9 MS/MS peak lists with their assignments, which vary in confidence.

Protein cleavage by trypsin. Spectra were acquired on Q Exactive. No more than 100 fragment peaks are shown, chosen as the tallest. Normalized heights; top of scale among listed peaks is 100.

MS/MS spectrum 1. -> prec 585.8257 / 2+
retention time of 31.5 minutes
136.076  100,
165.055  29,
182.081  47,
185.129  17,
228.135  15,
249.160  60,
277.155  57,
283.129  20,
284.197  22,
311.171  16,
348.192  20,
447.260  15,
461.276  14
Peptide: IYLAVINTTY
Est. probability: 90%
Precursor neutral mass: 1169.637 Da
Stretches of unproven order: I1-Y2, L3-A4, V5-T8
Matched peaks:
- 182.081: y1
- 283.129: y2
- 277.155: b2
- 461.276: b4
- 249.160: a2
- 185.129: internal-LA
- 228.135: internal-IN
- 284.197: internal-LAV
- 348.192: internal-YLA
- 447.260: internal-YLAV
- 136.076: imm Y

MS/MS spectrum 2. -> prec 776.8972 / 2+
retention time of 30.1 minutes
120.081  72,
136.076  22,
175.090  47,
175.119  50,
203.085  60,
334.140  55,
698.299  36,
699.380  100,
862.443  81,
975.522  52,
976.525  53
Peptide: MAFDLIYPANLER
Est. probability: 90%
Precursor neutral mass: 1551.780 Da
Stretches of unproven order: M1-A2, F3-L5, P8-E12
Matched peaks:
- 175.119: y1
- 699.380: y6
- 862.443: y7
- 975.522: y8
- 203.085: b2
- 175.090: a2
- 334.140: internal-AFD
- 120.081: imm F
- 136.076: imm Y
- 976.525: y8 13C

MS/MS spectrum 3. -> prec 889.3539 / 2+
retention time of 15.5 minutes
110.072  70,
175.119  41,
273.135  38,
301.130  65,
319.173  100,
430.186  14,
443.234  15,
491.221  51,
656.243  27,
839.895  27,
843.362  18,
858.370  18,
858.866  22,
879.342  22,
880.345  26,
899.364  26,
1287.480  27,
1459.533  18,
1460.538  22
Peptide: HYFADKDSGEDGDGSR plus a sodium ion in place of a proton (+21.982 Da), site not determined
Est. probability: 40%
Precursor neutral mass: 1776.693 Da
Matched peaks:
- 175.119: y1
- 319.173: y3
- 491.221: y5
- 879.342: y9
- 301.130: b2
- 656.243: b5
- 899.364: b7
- 1287.480: b11
- 1459.533: b13
- 1460.538: y14-NH3
- 430.186: b3-H2O
- 273.135: a2
- 880.345: prec-H2O^2+
- 110.072: imm H

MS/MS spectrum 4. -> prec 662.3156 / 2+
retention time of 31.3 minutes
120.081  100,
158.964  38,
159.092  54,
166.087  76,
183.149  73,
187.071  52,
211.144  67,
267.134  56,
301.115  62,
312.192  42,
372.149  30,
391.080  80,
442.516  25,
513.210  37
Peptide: GENAWPITSTTF
Est. probability: 90%
Precursor neutral mass: 1322.617 Da
Stretches of unproven order: G1-E2, W5-T10
Matched peaks:
- 166.087: y1
- 267.134: y2
- 187.071: b2
- 301.115: b3
- 372.149: b4
- 183.149: internal-PI-CO
- 211.144: internal-PI
- 312.192: internal-PIT
- 120.081: imm F
- 159.092: imm W

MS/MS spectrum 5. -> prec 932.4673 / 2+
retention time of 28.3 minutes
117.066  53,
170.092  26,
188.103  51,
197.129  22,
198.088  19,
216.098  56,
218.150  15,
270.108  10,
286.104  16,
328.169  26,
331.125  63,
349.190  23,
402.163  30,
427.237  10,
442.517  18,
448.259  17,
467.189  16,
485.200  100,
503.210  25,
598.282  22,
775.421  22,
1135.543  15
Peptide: [+57.0215]-SADATLLSSDAPVMVMAK
Est. probability: 75%
Precursor neutral mass: 1862.920 Da
Matched peaks:
- 218.150: y2
- 349.190: y3
- 448.259: y4
- 775.421: y7
- 1135.543: y11
- 216.098: b2
- 331.125: b3
- 402.163: b4
- 503.210: b5
- 198.088: b2-H2O
- 485.200: b5-H2O
- 598.282: b6-H2O
- 117.066: a1
- 188.103: a2
- 197.129: internal-PV
- 328.169: internal-PVM
- 427.237: internal-PVMV

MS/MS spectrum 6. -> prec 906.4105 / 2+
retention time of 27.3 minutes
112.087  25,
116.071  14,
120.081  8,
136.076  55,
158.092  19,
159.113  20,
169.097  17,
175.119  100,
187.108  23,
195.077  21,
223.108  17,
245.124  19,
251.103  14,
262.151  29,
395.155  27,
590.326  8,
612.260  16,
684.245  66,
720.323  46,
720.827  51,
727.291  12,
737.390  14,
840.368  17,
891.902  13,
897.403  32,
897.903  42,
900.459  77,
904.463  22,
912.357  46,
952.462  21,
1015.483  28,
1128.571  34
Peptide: VSADSSDLDYFNTLSR plus a sodium ion in place of a proton (+21.982 Da), site not determined
Est. probability: 90%
Precursor neutral mass: 1810.806 Da
Matched peaks:
- 175.119: y1
- 262.151: y2
- 590.326: y5
- 737.390: y6
- 900.459: y7
- 1015.483: y8
- 1128.571: y9
- 187.108: b2
- 395.155: b4
- 684.245: b7
- 912.357: b9
- 158.092: y1-NH3
- 245.124: y2-NH3
- 169.097: b2-H2O
- 159.113: a2
- 897.403: prec-H2O^2+
- 897.903: prec-NH3^2+
- 112.087: imm R-NH3
- 120.081: imm F
- 136.076: imm Y

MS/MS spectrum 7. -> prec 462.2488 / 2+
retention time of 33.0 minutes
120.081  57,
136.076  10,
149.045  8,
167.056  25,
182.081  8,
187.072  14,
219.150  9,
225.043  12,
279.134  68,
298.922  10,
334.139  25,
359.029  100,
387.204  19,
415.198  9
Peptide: EGFVVLPY
Est. probability: 99%
Precursor neutral mass: 922.483 Da
Stretches of unproven order: E1-G2, V4-L6
Matched peaks:
- 182.081: y1
- 279.134: y2
- 187.072: b2
- 334.139: b3
- 415.198: b4-H2O
- 120.081: imm F
- 136.076: imm Y

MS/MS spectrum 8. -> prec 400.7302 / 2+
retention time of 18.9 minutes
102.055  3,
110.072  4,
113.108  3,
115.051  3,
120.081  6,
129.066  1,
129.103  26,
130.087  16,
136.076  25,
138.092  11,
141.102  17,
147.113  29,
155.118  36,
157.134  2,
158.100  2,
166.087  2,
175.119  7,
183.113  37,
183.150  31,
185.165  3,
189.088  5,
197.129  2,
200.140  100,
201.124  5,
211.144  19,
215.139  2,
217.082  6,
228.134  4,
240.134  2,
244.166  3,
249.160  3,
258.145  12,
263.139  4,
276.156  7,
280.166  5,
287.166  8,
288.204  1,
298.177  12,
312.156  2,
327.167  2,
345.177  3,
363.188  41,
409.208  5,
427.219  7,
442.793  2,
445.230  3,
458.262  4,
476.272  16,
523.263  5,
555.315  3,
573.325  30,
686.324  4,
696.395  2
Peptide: NLPLSEK
Est. probability: 99%
Precursor neutral mass: 799.446 Da
Stretches of unproven order: N1-L2
Matched peaks:
- 147.113: y1
- 276.156: y2
- 363.188: y3
- 476.272: y4
- 573.325: y5
- 287.166: y5^2+
- 228.134: b2
- 129.103: y1-H2O
- 130.087: y1-NH3
- 258.145: y2-H2O
- 345.177: y3-H2O
- 458.262: y4-H2O
- 555.315: y5-H2O
- 200.140: a2
- 183.113: internal-LS-H2O
- 183.150: internal-LP-CO
- 189.088: internal-SE-CO
- 201.124: internal-LS
- 211.144: internal-LP
- 217.082: internal-SE
- 280.166: internal-PLS-H2O
- 298.177: internal-PLS
- 427.219: internal-PLSE
- 102.055: imm E

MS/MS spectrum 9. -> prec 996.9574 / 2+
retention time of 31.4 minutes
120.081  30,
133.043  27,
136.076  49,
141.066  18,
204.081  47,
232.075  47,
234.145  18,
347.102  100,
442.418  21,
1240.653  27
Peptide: C[+57.0215]ADYNEPTSFLNSFLSK
Est. probability: 90%
Precursor neutral mass: 1991.900 Da
Stretches of unproven order: C1-A2, Y4-E6, P7-L15, S16-K17
Matched peaks:
- 234.145: y2
- 1240.653: y11
- 232.075: b2
- 347.102: b3
- 133.043: a1
- 204.081: a2
- 120.081: imm F
- 136.076: imm Y